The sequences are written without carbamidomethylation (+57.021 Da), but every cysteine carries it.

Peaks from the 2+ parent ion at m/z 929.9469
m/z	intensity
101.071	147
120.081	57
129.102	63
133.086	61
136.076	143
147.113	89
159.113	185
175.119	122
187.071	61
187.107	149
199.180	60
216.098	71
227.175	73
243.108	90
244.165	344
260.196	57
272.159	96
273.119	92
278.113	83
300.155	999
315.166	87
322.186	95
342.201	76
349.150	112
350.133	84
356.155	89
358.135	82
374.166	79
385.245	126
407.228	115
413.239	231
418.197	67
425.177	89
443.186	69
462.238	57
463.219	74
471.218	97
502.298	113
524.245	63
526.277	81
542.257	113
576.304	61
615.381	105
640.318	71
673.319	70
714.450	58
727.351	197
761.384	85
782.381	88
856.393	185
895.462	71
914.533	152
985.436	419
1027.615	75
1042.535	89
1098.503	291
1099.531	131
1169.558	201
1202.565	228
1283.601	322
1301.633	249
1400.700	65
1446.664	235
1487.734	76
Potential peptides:
#1 ADLLYNAIEESNGFFR: highly likely, 90%
Mods: none; Theoretical neutral mass: 1857.8897 Da; Precursor mass error: -5.6 ppm; Intensity explained: 53%; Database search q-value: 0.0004; Measured neutral mass: 1857.879 Da; Residues the ladder does not order: A1-D2, G13-F14
Peak assignments:
120.081: imm. F
136.076: imm. Y
175.119: y1+
187.071: b2+
199.180: internal LL-CO
227.175: internal LL
272.159: a3+
278.113: internal YN
300.155: b3+
322.186: y2+
342.201: internal DLL
349.150: internal YNA
385.245: a4+
413.239: b4+
462.238: internal LYNA
526.277: y4+
576.304: b5+
640.318: y5+
673.319: b6-NH3+
727.351: y6+
761.384: b7+
856.393: y7+
985.436: y8+
1169.558: y10+
1202.565: b11-NH3+
1283.601: y11+
1446.664: y12+

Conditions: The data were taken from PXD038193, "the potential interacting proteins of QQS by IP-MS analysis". Derived from Arabidopsis thaliana. Sample details: material: anthers; time: flower stage 12-15; genotype: wild type; extract: anti-FLAG immunoprecipitation. Proteolysis was carried out with trypsin. Instrument used: LTQ. Fragmentation used: HCD.